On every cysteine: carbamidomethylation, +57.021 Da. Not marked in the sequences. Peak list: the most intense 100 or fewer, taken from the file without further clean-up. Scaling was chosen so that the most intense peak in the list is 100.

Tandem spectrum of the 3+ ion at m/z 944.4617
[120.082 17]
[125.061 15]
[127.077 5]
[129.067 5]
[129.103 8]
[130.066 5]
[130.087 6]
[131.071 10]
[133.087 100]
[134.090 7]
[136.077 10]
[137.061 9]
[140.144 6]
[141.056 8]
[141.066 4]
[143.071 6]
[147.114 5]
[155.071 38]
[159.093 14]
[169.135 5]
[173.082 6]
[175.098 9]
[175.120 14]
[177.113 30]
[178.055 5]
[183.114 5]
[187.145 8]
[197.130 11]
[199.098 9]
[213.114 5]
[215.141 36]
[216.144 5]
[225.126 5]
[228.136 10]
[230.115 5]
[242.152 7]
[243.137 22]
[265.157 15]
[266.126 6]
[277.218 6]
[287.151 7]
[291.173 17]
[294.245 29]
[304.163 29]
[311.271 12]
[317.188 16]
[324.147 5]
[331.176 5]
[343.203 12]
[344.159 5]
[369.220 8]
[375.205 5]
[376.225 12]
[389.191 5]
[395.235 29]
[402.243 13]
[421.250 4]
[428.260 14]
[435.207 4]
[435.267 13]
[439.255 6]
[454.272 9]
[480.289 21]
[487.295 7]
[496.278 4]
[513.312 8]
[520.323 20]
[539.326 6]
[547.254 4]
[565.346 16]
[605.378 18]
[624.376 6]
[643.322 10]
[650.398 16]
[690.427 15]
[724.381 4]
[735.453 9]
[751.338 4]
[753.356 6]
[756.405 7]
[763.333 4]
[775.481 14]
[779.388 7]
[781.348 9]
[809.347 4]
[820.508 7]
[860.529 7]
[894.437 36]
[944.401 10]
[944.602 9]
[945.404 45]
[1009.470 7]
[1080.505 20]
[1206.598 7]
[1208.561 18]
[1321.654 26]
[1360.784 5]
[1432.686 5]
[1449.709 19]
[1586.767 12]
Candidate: ELLTM[Oxidation]QLVDWHQLQADSFIQDER
Chance of being right: 99%
PTMs: oxidation on M5; Calculated mass: 2830.3596 Da; Matched intensity: 26%; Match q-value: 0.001; Species: Homo sapiens; Order not fixed by the main ion series: E1-L2, L3-W10, S17-I19, Q20-D21
Identified fragments: 175.12 y_1, 304.16 y_2, 547.25 y_4, 894.44 y_7, 1009.47 y_8, 1080.51 y_9, 1208.56 y_10, 1321.65 y_11, 1449.71 y_12, 1586.77 y_13, 243.14 b_2, 643.32 y_5-17, 1432.69 y_12-17, 225.13 b_2-18, 439.26 b_4-18, 215.14 a_2, 389.19 internal M[Oxidation]QL, 120.08 imm. F, 159.09 imm. W, 216.14 a_2 13C

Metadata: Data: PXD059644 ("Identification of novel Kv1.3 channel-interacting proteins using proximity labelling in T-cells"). The sample under study is from Homo sapiens. Proximity-labelling proteomics to find proteins interacting with the Kv1.3 potassium channel in Jurkat T cells. TurboID was fused to the N or C terminus of Kv1.3, or to a C-terminal fusion lacking the PDZ-binding motif, and stably expressed. Biotinylated proteins (streptavidin pull-down) and whole-cell proteomes were compared with untransduced control cells (n=3 per group). The proteins had been digested by trypsin. Instrument = Q Exactive. Charge deconvolution was applied to those fragments whose charge was readable.